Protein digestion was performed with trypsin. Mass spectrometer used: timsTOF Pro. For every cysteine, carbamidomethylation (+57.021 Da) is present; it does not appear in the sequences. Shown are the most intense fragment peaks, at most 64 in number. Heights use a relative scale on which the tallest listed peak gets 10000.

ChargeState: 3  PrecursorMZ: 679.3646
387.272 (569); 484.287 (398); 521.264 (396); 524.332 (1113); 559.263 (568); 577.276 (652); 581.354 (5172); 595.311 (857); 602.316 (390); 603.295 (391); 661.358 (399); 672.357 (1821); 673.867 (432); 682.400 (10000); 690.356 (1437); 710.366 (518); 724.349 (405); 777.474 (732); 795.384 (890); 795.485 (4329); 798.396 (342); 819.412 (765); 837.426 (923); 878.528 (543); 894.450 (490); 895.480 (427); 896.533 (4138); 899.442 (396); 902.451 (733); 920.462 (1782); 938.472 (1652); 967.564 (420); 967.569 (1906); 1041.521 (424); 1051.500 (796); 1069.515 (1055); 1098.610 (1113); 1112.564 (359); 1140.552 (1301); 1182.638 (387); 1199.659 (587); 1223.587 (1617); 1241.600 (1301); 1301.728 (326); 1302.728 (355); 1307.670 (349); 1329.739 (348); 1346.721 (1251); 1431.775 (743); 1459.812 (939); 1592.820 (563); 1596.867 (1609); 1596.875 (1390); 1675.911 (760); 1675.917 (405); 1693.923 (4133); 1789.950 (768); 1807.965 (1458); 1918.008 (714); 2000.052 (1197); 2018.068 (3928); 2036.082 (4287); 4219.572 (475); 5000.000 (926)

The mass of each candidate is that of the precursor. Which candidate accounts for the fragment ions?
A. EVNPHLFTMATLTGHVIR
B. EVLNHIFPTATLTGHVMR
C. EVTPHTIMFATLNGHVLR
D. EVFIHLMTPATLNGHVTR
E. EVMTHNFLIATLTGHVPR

Answer: A

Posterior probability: 99%
Interpreted peaks:
387.272  y3
484.287  y9++
524.332  y4
559.263  b5-H2O
577.276  b5
581.354  y5
673.867  y12++
682.400  y6
690.356  b6
777.474  y7-H2O
795.485  y7
819.412  b7-H2O
837.426  b7
878.528  y8-H2O
895.480  y16-H2O++
896.533  y8
920.462  b8-H2O
938.472  b8
967.569  y9
1041.521  a9
1051.500  b9-H2O
1069.515  b9
1098.610  y10
1112.564  a10
1140.552  b10
1182.638  y11-NH3
1199.659  y11
1223.587  b11-H2O
1241.600  b11
1346.721  y12
1459.812  y13
1596.867  y14
1675.911  y15-H2O
1693.923  y15
1789.950  y16-H2O
1807.965  y16
2036.082  prec